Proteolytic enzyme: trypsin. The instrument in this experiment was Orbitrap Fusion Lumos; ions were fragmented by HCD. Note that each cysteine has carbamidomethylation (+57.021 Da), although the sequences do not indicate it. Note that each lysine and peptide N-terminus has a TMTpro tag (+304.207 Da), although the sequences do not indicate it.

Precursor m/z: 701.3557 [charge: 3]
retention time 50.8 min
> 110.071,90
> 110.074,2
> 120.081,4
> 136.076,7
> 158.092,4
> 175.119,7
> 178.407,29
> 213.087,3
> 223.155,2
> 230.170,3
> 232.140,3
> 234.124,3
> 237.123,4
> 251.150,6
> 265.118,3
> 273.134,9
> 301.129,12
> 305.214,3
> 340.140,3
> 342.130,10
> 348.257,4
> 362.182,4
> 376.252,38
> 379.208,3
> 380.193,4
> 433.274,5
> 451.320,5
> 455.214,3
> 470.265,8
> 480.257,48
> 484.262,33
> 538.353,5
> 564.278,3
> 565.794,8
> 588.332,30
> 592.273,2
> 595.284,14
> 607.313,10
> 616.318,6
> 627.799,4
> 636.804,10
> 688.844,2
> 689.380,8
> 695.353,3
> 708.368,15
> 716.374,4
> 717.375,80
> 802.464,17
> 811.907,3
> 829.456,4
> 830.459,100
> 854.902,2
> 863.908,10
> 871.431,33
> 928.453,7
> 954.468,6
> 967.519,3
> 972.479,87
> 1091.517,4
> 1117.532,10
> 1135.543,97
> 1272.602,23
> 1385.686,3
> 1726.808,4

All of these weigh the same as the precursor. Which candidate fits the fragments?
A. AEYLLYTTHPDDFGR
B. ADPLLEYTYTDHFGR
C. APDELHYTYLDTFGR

(C)
Ion types: b and y; matched: 6 for A, 7 for B and 23 for C.

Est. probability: 0.99
What each peak is:
m/z 110.07: H immonium
m/z 120.08: F immonium
m/z 136.08: Y immonium
m/z 158.09: y1-NH3
m/z 175.12: y1
m/z 213.09: int. PD
m/z 223.16: int. LH-CO
m/z 232.14: y2
m/z 237.12: int. YT-CO
m/z 251.15: int. LH
m/z 265.12: int. YT
m/z 273.13: int. HY-CO
m/z 301.13: int. HY
m/z 305.21: tag ion
m/z 342.13: int. PDE
m/z 348.26: a1
m/z 362.18: y3-NH3
m/z 376.25: b1
m/z 379.21: y3
m/z 380.19: int. ELH
m/z 455.21: int. PDEL
m/z 480.26: y4
m/z 484.26: b6(2+)
m/z 565.79: b7(2+)
m/z 588.33: b3
m/z 592.27: int. PDELH
m/z 595.28: y5
m/z 607.31: b8-H2O(2+)
m/z 616.32: b8(2+)
m/z 627.80: y10-H2O(2+)
m/z 636.80: y10(2+)
m/z 688.84: b9-H2O(2+)
m/z 689.38: a4
m/z 695.35: p-H2O(3+)
m/z 708.37: y6
m/z 717.38: b4
m/z 802.46: a5
m/z 811.91: b11(2+)
m/z 830.46: b5
m/z 854.90: y14-H2O(2+)
m/z 863.91: y14(2+)
m/z 871.43: y7
m/z 954.47: y8-H2O
m/z 967.52: b6
m/z 972.48: y8
m/z 1117.53: y9-H2O
m/z 1135.54: y9
m/z 1272.60: y10
m/z 1385.69: y11
m/z 1726.81: y14